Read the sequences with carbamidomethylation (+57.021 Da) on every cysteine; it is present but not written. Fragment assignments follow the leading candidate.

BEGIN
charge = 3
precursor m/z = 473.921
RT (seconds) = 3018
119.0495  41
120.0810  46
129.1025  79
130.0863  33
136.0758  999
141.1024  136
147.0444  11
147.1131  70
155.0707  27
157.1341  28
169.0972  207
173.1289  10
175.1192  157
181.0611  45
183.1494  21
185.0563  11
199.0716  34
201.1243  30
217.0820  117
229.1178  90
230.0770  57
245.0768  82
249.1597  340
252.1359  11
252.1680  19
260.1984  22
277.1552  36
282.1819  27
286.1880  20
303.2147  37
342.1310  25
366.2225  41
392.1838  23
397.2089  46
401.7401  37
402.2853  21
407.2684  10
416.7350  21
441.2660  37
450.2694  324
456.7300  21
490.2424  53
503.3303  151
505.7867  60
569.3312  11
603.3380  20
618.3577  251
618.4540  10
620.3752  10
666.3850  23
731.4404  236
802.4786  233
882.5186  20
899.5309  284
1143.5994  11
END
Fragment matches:
| m/z | ion |
|---|---|
| 175.1192 | y1 +R |
| 303.2147 | y2 +K |
| 402.2853 | y3 +V |
| 503.3303 | y4 +T |
| 252.1680 | y4(2+) |
| 618.3577 | y5 +D |
| 731.4404 | y6 +L |
| 366.2225 | y6(2+) |
| 802.4786 | y7 +A |
| 401.7401 | y7(2+) |
| 899.5309 | y8 +P |
| 450.2694 | y8(2+) |
| 1143.5994 | y10 +DE |
| 277.1552 | b2 +YL |
| 392.1838 | b3 +D |
| 286.1880 | y2-17 |
| 441.2660 | y8-18(2+) |
| 505.7867 | y9-18(2+) |
| 249.1597 | a2 |
| 141.1024 | int PA-28 |
| 169.0972 | int PA |
| 173.1289 | int TV-28 |
| 199.0716 | int DT-18 |
| 201.1243 | int TV |
| 217.0820 | int DT |
| 229.1178 | int LD |
| 245.0768 | int DE |
| 282.1819 | int PAL |
| 342.1310 | int DEP |
| 397.2089 | int PALD |
| 136.0758 | imm(Y) |
Match: YLDEPALDTVKR, 99%
Modifications: none
Elemental formula: C63H102N16O21
Monoisotopic mass: 1418.7405 Da
Matched intensity: 85%
Bonds covered: 10 of 11
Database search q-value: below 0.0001
Protein match: Guanosine nucleotide diphosphate dissociation inhibitor (LOC101261051, A0A3Q7HLY0)
Location: 196-207
Precursor neutral mass: 1418.741 Da

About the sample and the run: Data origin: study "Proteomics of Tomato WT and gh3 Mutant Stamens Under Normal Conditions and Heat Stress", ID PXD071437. Sample: Solanum lycopersicum. Sample details: strain: Micro-Tom; material: stamens from 10 mm floral buds. The proteins were cleaved with trypsin. Instrument for these spectra: Q Exactive.